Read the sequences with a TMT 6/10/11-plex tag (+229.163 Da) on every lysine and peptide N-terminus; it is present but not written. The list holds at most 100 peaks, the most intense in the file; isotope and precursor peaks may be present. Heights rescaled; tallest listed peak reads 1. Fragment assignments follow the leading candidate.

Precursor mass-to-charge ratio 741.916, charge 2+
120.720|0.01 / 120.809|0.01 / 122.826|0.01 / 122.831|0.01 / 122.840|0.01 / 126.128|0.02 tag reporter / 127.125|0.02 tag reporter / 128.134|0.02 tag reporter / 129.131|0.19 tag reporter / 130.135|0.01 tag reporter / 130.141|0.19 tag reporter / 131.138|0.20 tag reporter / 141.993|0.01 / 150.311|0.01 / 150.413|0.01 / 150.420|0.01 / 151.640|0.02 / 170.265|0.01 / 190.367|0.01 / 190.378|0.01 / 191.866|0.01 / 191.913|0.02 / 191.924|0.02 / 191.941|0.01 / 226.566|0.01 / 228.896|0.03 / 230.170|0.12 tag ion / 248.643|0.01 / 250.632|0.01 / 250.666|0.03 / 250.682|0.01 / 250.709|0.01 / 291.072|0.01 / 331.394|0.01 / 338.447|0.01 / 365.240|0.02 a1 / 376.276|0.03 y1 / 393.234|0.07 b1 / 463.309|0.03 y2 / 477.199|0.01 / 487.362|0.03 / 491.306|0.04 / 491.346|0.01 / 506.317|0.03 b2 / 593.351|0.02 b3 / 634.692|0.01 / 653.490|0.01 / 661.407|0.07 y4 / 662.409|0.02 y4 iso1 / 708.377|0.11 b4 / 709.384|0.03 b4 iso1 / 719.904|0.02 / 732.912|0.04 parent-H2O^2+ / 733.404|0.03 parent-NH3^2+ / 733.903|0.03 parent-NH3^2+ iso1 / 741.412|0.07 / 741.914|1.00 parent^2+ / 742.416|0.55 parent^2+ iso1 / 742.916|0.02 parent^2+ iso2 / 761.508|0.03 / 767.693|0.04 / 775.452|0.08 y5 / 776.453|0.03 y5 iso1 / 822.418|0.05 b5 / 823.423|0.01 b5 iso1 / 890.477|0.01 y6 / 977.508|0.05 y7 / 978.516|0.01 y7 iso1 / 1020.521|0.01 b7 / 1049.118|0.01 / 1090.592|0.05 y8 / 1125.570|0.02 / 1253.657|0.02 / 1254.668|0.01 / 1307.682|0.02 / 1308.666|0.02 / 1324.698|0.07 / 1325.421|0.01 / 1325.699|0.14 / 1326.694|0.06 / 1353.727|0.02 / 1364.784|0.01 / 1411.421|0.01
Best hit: YLSDNPTSK
How sure: 0.99
Modifications: only the fixed ones; Molecular formula: C60[13C]8H109N13[15N]2O21; Matched intensity: 76%; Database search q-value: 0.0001; Observed mass: 1481.817 Da; Order taken from the database: P6-T7

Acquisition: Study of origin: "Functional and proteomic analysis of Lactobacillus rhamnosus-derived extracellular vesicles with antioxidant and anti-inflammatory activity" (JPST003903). The sample analysed here came from Lacticaseibacillus rhamnosus. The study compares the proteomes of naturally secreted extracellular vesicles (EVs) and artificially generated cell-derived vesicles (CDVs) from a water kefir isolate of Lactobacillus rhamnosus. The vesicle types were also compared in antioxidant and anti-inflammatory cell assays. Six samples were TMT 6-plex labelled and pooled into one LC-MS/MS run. Experimental condition: strain: BS-Pro-8 (KCTC 15876BP); material: bacterial vesicles (extracellular vesicles and cell-derived vesicles, pooled); method: TMT 6-plex, nano-LC C18, Orbitrap Exploris 480; tmt channels: extracellular vesicles and cell-derived vesicles. Proteins were cut into peptides with trypsin. Tandem mass spectra were obtained by HCD.